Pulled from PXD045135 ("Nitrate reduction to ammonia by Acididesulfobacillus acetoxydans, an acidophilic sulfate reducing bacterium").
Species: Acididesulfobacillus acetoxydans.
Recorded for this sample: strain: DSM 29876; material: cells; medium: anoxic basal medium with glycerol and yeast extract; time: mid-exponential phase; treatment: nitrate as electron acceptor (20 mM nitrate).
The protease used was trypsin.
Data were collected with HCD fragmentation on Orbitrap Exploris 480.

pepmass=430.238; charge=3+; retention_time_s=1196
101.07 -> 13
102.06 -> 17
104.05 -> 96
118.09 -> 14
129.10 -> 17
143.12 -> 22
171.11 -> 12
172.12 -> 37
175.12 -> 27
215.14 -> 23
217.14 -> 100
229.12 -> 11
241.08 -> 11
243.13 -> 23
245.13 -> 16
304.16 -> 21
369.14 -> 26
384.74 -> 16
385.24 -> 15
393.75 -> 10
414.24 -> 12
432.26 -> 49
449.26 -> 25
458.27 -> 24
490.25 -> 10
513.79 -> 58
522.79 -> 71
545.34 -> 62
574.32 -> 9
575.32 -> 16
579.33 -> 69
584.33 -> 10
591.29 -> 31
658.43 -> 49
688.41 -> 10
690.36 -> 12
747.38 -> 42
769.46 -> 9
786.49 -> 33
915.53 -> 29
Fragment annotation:
immonium Q	101.07
immonium E	102.06
immonium M	104.05
y_1	175.12
internal-LE-CO	215.14
a_2	217.14
internal-LE	243.13
b_2	245.13
y_2	304.16
y_6-H2O++	384.74
y_6-NH3++	385.24
y_6++	393.75
y_3	432.26
y_7-H2O++	449.26
y_7++	458.27
y_8-H2O++	513.79
y_8++	522.79
y_4	545.34
y_9++	579.33
y_5	658.43
y_6-NH3	769.46
y_6	786.49
y_7	915.53
Peptide candidates: {"MLEEQLLKER": "almost certain, 99%"}
Molecular formula: C55H97N15O18S | Calculated monoisotopic mass: 1287.6857 Da | Bonds covered: 9 of 9 | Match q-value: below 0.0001 | Measured neutral mass: 1287.692 Da | Order not shown by the fragments: none
Looks chimeric with: LGVTWER (2+, m/z 430.74): b_2 171.11, y_3 490.25, y_4 591.29, y_5 690.36, y_6 747.38